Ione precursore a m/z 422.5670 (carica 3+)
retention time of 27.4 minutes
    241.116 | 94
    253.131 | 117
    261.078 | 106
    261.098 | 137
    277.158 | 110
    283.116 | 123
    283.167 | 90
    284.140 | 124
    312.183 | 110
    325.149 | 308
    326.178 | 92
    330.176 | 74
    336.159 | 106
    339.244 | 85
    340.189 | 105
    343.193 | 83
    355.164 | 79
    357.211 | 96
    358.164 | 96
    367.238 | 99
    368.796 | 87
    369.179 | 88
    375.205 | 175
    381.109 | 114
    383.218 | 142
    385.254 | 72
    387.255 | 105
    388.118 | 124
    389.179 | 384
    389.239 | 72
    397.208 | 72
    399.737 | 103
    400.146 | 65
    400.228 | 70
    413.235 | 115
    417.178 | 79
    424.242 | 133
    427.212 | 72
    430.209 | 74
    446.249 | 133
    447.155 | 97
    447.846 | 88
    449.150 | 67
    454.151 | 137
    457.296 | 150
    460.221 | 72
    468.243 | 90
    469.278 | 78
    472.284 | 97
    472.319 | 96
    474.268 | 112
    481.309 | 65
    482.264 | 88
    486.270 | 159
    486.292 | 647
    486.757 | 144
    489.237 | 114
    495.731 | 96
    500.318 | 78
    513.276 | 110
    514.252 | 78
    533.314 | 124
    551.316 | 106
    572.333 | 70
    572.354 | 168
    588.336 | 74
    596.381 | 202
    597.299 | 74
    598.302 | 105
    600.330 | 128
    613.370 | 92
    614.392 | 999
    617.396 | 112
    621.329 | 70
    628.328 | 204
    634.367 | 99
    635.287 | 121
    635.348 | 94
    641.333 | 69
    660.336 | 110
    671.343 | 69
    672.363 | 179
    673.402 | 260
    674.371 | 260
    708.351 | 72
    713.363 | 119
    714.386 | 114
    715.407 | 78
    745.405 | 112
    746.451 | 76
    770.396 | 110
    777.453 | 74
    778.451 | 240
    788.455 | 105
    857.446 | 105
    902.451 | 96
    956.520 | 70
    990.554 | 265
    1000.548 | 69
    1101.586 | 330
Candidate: FQVNYKPLEK - very high
Elemental formula: C60H92N14O16
Precursor mass error: -1.9 ppm
Explained intensity: 25%
Bond coverage: 6 of 9
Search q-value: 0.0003
Source protein: TonB-dependent outer membrane receptor (CCNA_02106, A0A0H3C874)
Protein positions: 616-625
Species: Caulobacter vibrioides
Neutral mass: 1264.679 Da
Order not shown by the fragments: F1-V3, E9-K10
Peak annotations:
- y3, 389.239
- y4, 486.292
- y5, 614.392
- y6, 777.453
- y7++, 446.249
- b3, 375.205
- b4, 489.237
- b8, 990.554
- y5-H2O, 596.381
- b5-NH3, 635.287
- b9-H2O, 1101.586
- internal PLE, 340.189

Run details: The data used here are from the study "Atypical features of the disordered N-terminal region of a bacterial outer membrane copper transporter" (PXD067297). This one is from Caulobacter vibrioides NA1000. Experimental condition: strain: NA1000; medium: PYE. Proteolytic enzyme: trypsin. The instrument was timsTOF Pro.